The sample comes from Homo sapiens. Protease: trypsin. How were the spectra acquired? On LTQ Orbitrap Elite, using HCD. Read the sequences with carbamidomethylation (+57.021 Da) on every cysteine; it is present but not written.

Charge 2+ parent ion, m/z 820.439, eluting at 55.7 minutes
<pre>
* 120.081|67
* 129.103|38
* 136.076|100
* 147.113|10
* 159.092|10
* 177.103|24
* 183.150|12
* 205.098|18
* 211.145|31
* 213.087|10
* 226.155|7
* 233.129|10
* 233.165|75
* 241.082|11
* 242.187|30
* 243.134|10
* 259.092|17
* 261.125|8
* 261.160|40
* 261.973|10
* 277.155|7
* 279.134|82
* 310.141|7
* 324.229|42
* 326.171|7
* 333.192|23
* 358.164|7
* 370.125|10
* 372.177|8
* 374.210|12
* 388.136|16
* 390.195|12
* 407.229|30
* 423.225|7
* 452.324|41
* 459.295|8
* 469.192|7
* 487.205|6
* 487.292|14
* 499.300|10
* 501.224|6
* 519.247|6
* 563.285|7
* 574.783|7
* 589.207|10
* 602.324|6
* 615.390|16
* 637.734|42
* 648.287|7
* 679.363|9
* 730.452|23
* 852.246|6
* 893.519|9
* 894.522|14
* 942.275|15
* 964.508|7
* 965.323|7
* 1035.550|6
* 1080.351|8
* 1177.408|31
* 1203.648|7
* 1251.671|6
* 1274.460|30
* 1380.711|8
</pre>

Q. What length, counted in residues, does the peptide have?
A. The peptide has 13 residues.

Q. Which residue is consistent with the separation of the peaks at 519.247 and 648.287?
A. Observed difference: 129.040. Matching residue: glutamate (E). Residue mass: 129.043.

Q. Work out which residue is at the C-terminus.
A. Tyrosine, written Y.

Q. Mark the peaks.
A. [(279.134, "y2"), (407.229, "y3"), (730.452, "y6"), (893.519, "y7"), (261.160, "b2"), (519.247, "b4"), (648.287, "b5"), (261.125, "y2-H2O"), (233.165, "a2"), (324.229, "PLL internal"), (358.164, "EEV internal"), (370.125, "EEE-H2O internal"), (372.177, "LEE internal"), (374.210, "YPL internal"), (388.136, "EEE internal"), (452.324, "PLLK internal"), (487.205, "EEEV internal"), (487.292, "YPLL internal"), (120.081, "immonium F"), (136.076, "immonium Y")]

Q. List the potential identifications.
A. FLEEEVYPLLKPY
Probability: 99%

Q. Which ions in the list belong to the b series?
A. b2, b4 and b5.

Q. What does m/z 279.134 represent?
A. For m/z 279.134, the assignment is y2: the last 2 residues (PY), charge 1+.